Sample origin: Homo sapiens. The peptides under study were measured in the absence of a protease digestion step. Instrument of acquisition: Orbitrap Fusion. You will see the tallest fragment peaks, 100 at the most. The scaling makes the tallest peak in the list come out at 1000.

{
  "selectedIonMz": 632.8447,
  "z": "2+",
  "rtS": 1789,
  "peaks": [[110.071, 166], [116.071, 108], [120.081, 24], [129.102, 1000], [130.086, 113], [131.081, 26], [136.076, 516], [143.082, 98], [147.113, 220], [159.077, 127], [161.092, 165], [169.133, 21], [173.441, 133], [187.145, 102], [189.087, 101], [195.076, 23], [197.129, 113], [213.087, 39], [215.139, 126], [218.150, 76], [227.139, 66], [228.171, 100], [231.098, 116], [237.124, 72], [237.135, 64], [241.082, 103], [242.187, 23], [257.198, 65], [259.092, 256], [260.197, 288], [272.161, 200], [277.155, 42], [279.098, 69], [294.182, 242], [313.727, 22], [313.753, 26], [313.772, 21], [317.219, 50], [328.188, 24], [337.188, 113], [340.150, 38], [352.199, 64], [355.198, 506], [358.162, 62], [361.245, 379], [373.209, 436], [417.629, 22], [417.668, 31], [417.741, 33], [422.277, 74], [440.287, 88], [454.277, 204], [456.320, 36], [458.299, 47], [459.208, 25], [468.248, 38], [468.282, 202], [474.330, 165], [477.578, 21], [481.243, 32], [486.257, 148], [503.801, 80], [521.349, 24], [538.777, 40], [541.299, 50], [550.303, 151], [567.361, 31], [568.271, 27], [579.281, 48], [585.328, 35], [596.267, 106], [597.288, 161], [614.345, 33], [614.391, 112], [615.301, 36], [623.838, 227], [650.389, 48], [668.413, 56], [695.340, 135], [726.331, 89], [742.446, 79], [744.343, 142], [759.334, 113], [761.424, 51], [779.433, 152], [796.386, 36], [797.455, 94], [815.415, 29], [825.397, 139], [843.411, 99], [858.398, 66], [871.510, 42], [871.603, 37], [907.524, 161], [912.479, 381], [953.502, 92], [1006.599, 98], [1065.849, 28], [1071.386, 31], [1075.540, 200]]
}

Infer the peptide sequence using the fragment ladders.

A neutral mass of 1263.675 Da follows from the precursor at m/z 632.8447 with charge 2+.

y series, C-terminal residue first, counted from water plus a proton (19.018):
y2 294.182: +275.164 = a gap, perhaps F + K
y3 422.277: +128.095 = K
y4 521.349: +99.072 = V
y5 650.389: +129.040 = E
y6 779.433: +129.044 = E
y7 907.524: +128.091 = K
y8 1006.599: +99.075 = V
Whole peptide (MH+) minus the last y ion: 258.08 = possibly E + E

b series, read from the N-terminus, starting from a proton (1.007):
b2 259.092: +258.085 = possibly E + E
b3 358.162: +99.070 = V
b4 486.257: +128.095 = K
b5 615.301: +129.044 = E
b6 744.343: +129.042 = E
b7 843.411: +99.068 = V
Subtracting water and the last b ion from MH+: 403.26 = a gap (residues unknown)

Combined: <258.085>VKEEVK<275.164>. These steps give only the mass of each gap.

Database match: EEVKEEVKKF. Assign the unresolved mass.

258.085 = EE (calculated 258.085)
275.164 = KF (calculated 275.163)
Total: 1263.671 Da calculated, 1263.675 Da from the precursor.

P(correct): 99%
Explained peaks: y2 = 294.18, y3 = 422.28, y4 = 521.35, y5 = 650.39, y6 = 779.43, y7 = 907.52, y8 = 1006.60, y8++ = 503.80, b2 = 259.09, b3 = 358.16, b4 = 486.26, b5 = 615.30, b6 = 744.34, b7 = 843.41, b9++ = 550.30, y2-NH3 = 277.16, y6-H2O = 761.42, b2-H2O = 241.08, b3-H2O = 340.15, b4-H2O = 468.25, b5-H2O = 597.29, b6-H2O = 726.33, b7-H2O = 825.40, b8-H2O = 953.50, b9-H2O++ = 541.30, a2 = 231.10, a7 = 815.42, prec-H2O++ = 623.84, F immonium = 120.08